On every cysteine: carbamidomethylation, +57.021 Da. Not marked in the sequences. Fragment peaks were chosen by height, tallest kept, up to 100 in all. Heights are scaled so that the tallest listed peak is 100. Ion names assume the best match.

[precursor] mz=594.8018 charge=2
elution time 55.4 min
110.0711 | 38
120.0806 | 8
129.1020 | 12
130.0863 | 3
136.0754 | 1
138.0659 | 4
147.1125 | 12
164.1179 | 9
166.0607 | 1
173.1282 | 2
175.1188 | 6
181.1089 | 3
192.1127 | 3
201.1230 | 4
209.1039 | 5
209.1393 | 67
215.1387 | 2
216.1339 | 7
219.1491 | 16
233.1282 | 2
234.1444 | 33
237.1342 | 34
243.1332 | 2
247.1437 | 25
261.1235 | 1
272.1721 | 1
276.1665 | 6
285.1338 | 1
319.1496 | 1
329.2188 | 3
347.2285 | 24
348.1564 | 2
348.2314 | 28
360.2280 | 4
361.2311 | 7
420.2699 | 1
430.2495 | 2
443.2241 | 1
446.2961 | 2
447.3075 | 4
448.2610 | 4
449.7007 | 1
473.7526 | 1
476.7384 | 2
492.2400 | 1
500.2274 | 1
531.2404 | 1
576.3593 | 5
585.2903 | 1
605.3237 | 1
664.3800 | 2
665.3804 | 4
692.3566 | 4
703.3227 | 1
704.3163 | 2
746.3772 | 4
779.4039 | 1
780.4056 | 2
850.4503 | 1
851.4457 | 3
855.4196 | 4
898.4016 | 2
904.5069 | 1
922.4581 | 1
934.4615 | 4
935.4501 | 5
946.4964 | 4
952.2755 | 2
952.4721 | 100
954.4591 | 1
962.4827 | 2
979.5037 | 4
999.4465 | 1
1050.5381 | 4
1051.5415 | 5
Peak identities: 110.07 -> imm H | 136.08 -> imm Y | 173.13 -> int(SL-CO) | 175.12 -> y1 | 201.12 -> int(SL) | 209.14 -> a2 | 233.13 -> int(PY-CO) | 237.13 -> b2 | 261.12 -> int(PY) | 276.17 -> y2 | 348.16 -> int(PYS) | 476.74 -> y8(2+) | 492.24 -> y4 | 605.32 -> y5 | 692.36 -> y6 | 855.42 -> y7 | 934.46 -> y8-H2O | 935.45 -> y8-NH3 | 952.47 -> y8 | 1051.54 -> y9
Matches: {"HVPYSLSETR": 0.99}
Molecular formula: C52H81N15O17
Precursor error: -3.7 ppm
Matched intensity: 51%
Bond coverage: 8 of 9
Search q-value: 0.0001
Source protein: Protein canopy homolog 4 (Cnpy4, Q8BQ47)
Residues: 82-91
Neutral mass: 1187.589 Da
Order taken from the database: S7-E8

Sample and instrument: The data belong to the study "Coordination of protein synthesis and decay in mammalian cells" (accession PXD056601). This one is from Mus musculus. The digesting enzyme was trypsin. MS/MS on Orbitrap Exploris 480, fragmentation by HCD.